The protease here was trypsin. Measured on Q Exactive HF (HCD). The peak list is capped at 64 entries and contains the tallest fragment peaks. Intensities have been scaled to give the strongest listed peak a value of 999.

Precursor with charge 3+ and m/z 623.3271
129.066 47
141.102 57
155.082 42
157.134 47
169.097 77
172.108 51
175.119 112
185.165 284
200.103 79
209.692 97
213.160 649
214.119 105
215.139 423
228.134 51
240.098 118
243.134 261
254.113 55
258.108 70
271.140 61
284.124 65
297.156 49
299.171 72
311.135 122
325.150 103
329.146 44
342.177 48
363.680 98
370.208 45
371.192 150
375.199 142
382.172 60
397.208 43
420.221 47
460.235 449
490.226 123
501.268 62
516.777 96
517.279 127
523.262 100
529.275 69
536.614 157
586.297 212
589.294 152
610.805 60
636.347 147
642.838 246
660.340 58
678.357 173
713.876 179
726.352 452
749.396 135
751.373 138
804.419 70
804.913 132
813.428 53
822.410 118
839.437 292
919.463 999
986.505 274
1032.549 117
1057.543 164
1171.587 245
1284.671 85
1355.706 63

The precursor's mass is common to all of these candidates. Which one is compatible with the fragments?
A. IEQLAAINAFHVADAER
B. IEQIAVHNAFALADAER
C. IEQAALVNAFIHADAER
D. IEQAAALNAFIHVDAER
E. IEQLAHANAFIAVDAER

(D)
A count of matched b and y ions gives 8 for A, 7 for B, 10 for C, 22 for D and 9 for E.

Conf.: 99%
Peak annotations: internal QA-CO at 172.108; y1 at 175.119; internal QA at 200.103; internal AAA at 214.119; a2 at 215.139; internal LN at 228.134; internal EQ-H2O at 240.098; b2 at 243.134; internal EQ at 258.108; internal QAA at 271.140; internal ALN at 299.171; internal EQA-H2O at 311.135; internal EQA at 329.146; internal QAAA at 342.177; y6^2 at 363.680; internal AALN at 370.208; b3 at 371.192; y3 at 375.199; y7^2 at 420.221; y4 at 490.226; y9^2 at 529.275; y10^2 at 586.297; y5 at 589.294; y11^2 at 642.838; y12^2 at 678.357; y13^2 at 713.876; y6 at 726.352; y14^2 at 749.396; y15-H2O^2 at 804.419; y15-NH3^2 at 804.913; y15^2 at 813.428; y7-NH3 at 822.410; y7 at 839.437; y8 at 986.505; y9 at 1057.543; y10 at 1171.587; y11 at 1284.671; y12 at 1355.706